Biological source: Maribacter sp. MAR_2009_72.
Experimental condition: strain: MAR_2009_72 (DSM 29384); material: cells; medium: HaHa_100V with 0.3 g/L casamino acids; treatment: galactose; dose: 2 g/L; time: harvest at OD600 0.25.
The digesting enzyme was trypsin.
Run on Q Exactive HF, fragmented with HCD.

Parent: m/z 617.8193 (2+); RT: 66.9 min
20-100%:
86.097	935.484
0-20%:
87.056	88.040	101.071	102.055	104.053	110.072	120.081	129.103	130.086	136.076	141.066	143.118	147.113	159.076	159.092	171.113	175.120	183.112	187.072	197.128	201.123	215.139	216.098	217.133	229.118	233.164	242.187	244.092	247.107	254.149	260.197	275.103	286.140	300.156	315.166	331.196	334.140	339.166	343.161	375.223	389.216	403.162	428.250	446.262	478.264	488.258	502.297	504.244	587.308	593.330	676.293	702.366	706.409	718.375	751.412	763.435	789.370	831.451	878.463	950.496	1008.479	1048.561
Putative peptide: ADLGDGLFADIK
Probability correct: 0.99
Modified residues: none; Theoretical neutral mass: 1233.6241 Da; Intensity explained: 70%; Cleavages seen: 10 of 11; Precursor neutral mass: 1233.624 Da
Labelled peaks:
imm(L/I) 86.097
imm(D) 88.040
imm(F) 120.081
y1-H2O 129.103
y1-NH3 130.086
LG-CO internal 143.118
y1 147.113
a2 159.076
LG internal 171.113
b2 187.072
DL-CO internal 201.123
DL internal 229.118
y2-H2O 242.187
y2 260.197
DLG internal 286.140
b3 300.156
FAD internal 334.140
b4-H2O 339.166
LGDG internal 343.161
y3 375.223
GLFA internal 389.216
y4-H2O 428.250
y4 446.262
y5 593.330
y6 706.409
y7 763.435
y8 878.463
y9 935.484
y10 1048.561